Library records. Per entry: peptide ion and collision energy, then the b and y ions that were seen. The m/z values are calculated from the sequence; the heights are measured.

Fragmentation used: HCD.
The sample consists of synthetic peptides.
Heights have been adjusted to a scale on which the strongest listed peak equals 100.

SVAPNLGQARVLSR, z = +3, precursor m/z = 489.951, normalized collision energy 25
> 175.119 1 <y1>
> 187.108 27 <b2>
> 258.145 10 <b3>
> 415.254 1 <y7 2+>
> 443.764 6 <y8 2+>
> 500.307 4 <y9 2+>
> 557.328 12 <y10 2+>
> 605.854 95 <y11 2+>
> 641.373 100 <y12 2+>
> 690.907 1 <y13 2+>

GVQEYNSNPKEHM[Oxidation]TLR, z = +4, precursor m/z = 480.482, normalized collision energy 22
> 157.097 39 <b2>
> 285.156 12 <b3>
> 401.697 6 <y6 2+>
> 410.208 11 <y10 3+>
> 414.198 5 <b4>
> 448.223 15 <y11 3+>
> 502.577 34 <y12 3+>
> 514.271 13 <y8 2+>
> 545.591 46 <y13 3+>
> 577.262 13 <b5>
> 582.270 100 <b15 3+>
> 588.277 96 <y14 3+>
> 614.809 10 <y10 2+>
> 671.830 13 <y11 2+>
> 753.362 11 <y12 2+>

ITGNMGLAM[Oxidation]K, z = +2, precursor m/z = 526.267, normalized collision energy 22
> 147.113 46 <y1>
> 215.139 75 <b2>
> 272.160 2 <b3>
> 294.148 6 <y2>
> 365.185 11 <y3>
> 386.203 7 <b4>
> 390.691 2 <y7 2+>
> 419.202 6 <y8 2+>
> 478.269 4 <y4>
> 535.291 32 <y5>
> 574.265 2 <b6>
> 666.331 12 <y6>
> 687.349 1 <b7>
> 758.387 2 <b8>
> 780.374 6 <y7>
> 837.396 100 <y8>
> 905.422 5 <b9>

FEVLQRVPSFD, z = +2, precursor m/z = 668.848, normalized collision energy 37
> 134.045 4 <y1>
> 277.118 100 <b2>
> 281.113 24 <y2>
> 368.145 4 <y3>
> 376.187 16 <b3>
> 387.219 2 <b6 2+>
> 465.198 26 <y4>
> 489.271 2 <b4>
> 564.266 5 <y5>
> 720.367 17 <y6>
> 773.430 35 <b6>
> 848.426 32 <y7>
> 872.499 8 <b7>
> 961.510 52 <y8>
> 1056.584 7 <b9>
> 1060.579 46 <y9>
> 1189.621 6 <y10>

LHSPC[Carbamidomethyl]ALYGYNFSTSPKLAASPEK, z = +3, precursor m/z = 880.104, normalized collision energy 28
> 147.113 7 <y1>
> 251.150 100 <b2>
> 338.182 71 <b3>
> 373.208 19 <y3>
> 460.240 7 <y4>
> 470.777 4 <y9 2+>
> 602.314 5 <y6>
> 608.333 6 <y12 2+>
> 666.303 6 <b6>
> 715.398 6 <y7>
> 779.387 6 <b7>
> 848.931 15 <y16 2+>
> 930.462 11 <y17 2+>
> 940.546 15 <y9>
> 942.450 5 <b8>
> 987.004 8 <y18 2+>
> 999.472 5 <b9>
> 1027.578 7 <y10>
> 1102.538 23 <y20 2+>
> 1128.626 6 <y11>
> 1133.552 5 <b21 2+>
> 1151.065 50 <y21 2+>
> 1162.535 6 <b10>
> 1194.581 40 <y22 2+>
> 1215.658 10 <y12>
> 1476.769 5 <y14>
> 1696.854 8 <y16>

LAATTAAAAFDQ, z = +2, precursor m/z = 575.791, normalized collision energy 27
> 147.076 79 <y1>
> 185.128 13 <b2>
> 256.166 7 <b3>
> 262.103 100 <y2>
> 357.213 6 <b4>
> 409.172 31 <y3>
> 458.261 3 <b5>
> 480.209 24 <y4>
> 529.298 11 <b6>
> 551.246 16 <y5>
> 600.335 15 <b7>
> 622.283 7 <y6>
> 671.372 16 <b8>
> 693.320 2 <y7>
> 742.409 14 <b9>
> 794.368 2 <y8>
> 889.478 3 <b10>
> 895.416 1 <y9>
> 966.453 1 <y10>
> 1004.505 2 <b11>
> 1037.490 1 <y11>

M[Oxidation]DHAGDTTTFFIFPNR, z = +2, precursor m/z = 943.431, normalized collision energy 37
> 175.119 61 <y1>
> 386.215 47 <y3>
> 400.129 43 <b3>
> 533.283 49 <y4>
> 646.367 20 <y5>
> 793.436 16 <y6>
> 812.399 14 <y14 2+>
> 940.504 16 <y7>
> 1041.552 20 <y8>
> 1142.599 18 <y9>
> 1243.647 64 <y10>
> 1415.695 100 <y12>
> 1486.733 61 <y13>